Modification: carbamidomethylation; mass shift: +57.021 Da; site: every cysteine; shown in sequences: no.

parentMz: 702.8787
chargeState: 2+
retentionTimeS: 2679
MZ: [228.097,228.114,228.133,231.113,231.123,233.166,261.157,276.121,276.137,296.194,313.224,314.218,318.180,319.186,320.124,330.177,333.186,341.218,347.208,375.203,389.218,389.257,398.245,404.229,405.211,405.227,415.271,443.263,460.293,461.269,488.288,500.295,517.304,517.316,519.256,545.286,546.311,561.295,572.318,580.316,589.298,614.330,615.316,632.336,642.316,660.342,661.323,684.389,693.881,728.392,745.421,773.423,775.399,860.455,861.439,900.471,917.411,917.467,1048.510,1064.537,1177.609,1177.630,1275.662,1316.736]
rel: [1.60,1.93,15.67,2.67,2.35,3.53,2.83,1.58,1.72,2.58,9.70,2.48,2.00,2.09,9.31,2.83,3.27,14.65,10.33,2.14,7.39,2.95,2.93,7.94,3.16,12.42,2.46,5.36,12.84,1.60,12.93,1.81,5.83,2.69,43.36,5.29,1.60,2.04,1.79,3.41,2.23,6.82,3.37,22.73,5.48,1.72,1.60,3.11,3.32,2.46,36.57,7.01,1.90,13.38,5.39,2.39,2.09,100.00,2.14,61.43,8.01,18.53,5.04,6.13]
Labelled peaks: b3 228.13 | a4 313.22 | internal-LFG 318.18 | internal-FGD 320.12 | y3 333.19 | b4 341.22 | y4 404.23 | a5 460.29 | b5 488.29 | y5 519.26 | y11-H2O²⁺ 580.32 | y6-H2O 614.33 | y6-NH3 615.32 | y6 632.34 | b7-H2O 642.32 | b7 660.34 | precursor-H2O²⁺ 693.88 | y7-NH3 728.39 | y7 745.42 | b8 773.42 | y8 860.46 | y9 917.47 | y10 1064.54 | y11 1177.63
Peptide candidates:
1) AGVLFGDLIDAASR (99%)
Modified residues: none | Precursor error: +1.4 ppm | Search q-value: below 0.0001 | Neutral mass: 1403.743 Da | Residues the ladder does not order: A1-V3, A12-R14

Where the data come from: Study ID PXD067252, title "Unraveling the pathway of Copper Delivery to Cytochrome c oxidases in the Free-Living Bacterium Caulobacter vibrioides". The origin of the sample is Caulobacter vibrioides NA1000. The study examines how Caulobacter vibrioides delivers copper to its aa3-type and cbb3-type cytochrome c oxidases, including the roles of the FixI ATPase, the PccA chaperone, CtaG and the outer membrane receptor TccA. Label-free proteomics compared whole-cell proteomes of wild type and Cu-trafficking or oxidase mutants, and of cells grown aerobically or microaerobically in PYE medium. Recorded for this sample: strain: NA1000; material: whole cells. The proteins had been digested by trypsin. Instrument of acquisition: timsTOF Pro.